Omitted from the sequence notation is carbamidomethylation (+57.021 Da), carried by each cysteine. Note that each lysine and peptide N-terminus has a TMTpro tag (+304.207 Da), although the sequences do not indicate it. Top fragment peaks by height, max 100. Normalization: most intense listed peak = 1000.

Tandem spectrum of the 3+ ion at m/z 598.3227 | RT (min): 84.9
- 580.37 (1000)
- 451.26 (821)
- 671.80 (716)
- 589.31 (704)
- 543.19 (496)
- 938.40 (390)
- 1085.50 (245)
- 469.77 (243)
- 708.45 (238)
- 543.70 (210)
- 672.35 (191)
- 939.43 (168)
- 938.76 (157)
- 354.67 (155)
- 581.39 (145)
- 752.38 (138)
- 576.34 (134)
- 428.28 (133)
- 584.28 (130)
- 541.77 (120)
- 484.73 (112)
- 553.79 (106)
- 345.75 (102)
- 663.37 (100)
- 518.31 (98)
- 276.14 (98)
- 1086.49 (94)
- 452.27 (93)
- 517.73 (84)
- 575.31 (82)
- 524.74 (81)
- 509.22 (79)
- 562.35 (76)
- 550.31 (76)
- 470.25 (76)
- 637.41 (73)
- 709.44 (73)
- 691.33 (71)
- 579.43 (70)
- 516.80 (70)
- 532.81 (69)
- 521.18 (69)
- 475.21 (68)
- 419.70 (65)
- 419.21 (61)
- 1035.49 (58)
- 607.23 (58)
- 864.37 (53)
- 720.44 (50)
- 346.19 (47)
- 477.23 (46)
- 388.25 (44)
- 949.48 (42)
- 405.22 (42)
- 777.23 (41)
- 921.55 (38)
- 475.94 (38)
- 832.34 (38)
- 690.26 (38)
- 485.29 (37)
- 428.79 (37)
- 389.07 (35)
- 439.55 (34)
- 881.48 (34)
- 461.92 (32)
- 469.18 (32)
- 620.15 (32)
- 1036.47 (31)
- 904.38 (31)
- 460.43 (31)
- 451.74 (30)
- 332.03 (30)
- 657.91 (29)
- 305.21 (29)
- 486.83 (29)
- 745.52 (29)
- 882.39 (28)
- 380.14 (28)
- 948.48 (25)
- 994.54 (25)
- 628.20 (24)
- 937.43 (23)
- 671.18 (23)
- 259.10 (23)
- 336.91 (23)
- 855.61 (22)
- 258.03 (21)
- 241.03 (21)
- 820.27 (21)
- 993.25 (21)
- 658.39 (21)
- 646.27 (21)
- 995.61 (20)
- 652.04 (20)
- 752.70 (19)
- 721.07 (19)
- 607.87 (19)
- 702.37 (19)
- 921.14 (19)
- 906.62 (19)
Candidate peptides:
#1 QGFDWFQEK (confident)
Modifications: only the fixed ones
Chemical formula: C72[13C]14H123N15[15N]4O22
Precursor error: +1.2 ppm
Explained intensity: 49%
Observed mass: 1791.946 Da
Residues the ladder does not order: Q1-F3
Annotation:
y3^2	354.67
a1	405.22
y4^2	428.28
y1	451.26
b5^2	469.77
b6^2	543.19
y2-H2O	562.35
y2	580.37
y2 isotope	581.39
b3	637.41
b8^2	671.80
y3	708.45
y3 isotope	709.44
b4	752.38
b5	938.40
b6	1085.50
b6 isotope	1086.49

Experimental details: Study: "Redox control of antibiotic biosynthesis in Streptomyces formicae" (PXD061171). The material is from Streptomyces formicae. Sample conditions: material: whole-cell biomass; medium: SFM agar; time: 5 days growth. Protein cleavage by trypsin. Instrument = Orbitrap Eclipse; fragmentation = CID. Fragment tolerance: 0.5 m/z.